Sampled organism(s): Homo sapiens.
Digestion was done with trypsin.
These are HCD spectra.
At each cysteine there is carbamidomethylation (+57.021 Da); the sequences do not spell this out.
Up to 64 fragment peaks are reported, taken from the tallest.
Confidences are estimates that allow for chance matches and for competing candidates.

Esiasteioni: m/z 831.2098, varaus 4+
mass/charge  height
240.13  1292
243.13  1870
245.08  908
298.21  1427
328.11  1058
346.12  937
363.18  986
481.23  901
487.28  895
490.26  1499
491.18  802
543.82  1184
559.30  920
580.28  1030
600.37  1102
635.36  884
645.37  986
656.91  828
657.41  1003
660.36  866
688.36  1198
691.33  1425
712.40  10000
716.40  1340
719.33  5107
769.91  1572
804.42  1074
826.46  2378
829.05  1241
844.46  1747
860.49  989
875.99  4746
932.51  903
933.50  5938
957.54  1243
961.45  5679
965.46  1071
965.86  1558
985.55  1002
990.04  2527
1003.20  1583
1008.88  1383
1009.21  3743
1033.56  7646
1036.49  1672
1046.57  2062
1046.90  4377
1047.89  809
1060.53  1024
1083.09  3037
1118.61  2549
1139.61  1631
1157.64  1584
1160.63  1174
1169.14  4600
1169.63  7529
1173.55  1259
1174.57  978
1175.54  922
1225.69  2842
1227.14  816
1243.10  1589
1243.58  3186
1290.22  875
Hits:
#1 ALLETSEKITAVSLDVLDKRLFWIQYNR	0.99
Elemental formula: C152H245N39O44
Precursor error: -1.0 ppm
Cleavages seen: 17 of 27
From protein: Pro-epidermal growth factor (EGF, P01133)
Location: 194-221
Taxon: Homo sapiens
Observed mass: 3320.810 Da
Residues whose order the peaks leave open: A1-L2, T5-K8, K19-R20, L21-I24, Y26-R28
Assigned peaks:
243.13,internal-LE
298.21,b3
580.28,y4
660.36,y15+++
712.40,y10++
769.91,y11++
826.46,y12++
875.99,y13++
933.50,y14++
957.54,b25+++
965.86,y24+++
985.55,b9
990.04,y15++
1008.88,y25+++
1009.21,y25+++ iso1
1033.56,y16++
1046.57,y26+++
1046.90,y26+++ iso1
1083.09,y17++
1118.61,y18++
1139.61,y8
1157.64,b11
1160.63,y19-NH3++
1169.14,y19++
1169.63,y19++ iso1
1225.69,y20++